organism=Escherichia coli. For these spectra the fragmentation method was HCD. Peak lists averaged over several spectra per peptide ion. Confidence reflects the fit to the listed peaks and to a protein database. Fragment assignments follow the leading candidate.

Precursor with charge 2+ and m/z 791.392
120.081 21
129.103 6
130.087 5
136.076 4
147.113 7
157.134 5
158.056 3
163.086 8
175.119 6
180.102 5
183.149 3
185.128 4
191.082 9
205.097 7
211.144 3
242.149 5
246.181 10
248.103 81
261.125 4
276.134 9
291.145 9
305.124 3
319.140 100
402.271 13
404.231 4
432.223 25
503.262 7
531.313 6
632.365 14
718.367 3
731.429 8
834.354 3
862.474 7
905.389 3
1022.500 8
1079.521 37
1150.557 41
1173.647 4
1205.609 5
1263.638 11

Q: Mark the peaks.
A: y(1) (147.113), y(2) (246.181), y(4) (402.271), y(5) (531.313), y(6) (632.365), y(7) (731.429), y(8) (862.474), y(9) (1022.500), y(10) (1079.521), y(11) (1150.557), y(12) (1263.638), b(1) (191.082), b(2) (248.103), b(3) (319.140), b(4) (432.223), b(5) (503.262), y(1)-H2O (129.103), y(1)-NH3 (130.087), a(1) (163.086), a(3) (291.145), a(4) (404.231), int AI-CO (157.134), int AI (185.128), int GAI (242.149), F immonium (120.081)

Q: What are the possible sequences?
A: (+43.01)-FGAIAGC(+57.02)MVTEGVVK [secure]

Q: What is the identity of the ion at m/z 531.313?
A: The signal at m/z 531.313 corresponds to y(5), namely the last 5 residues (EGVVK), charge 1+.

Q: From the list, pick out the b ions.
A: b1, b2, b3, b4 and b5.

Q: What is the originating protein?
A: Translation initiation factor IF-2 (infB, P0A705), residues 809 to 823.

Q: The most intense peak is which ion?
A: The identity of the m/z 319.140 peak is b(3): the first 3 residues (FGA), charge 1+.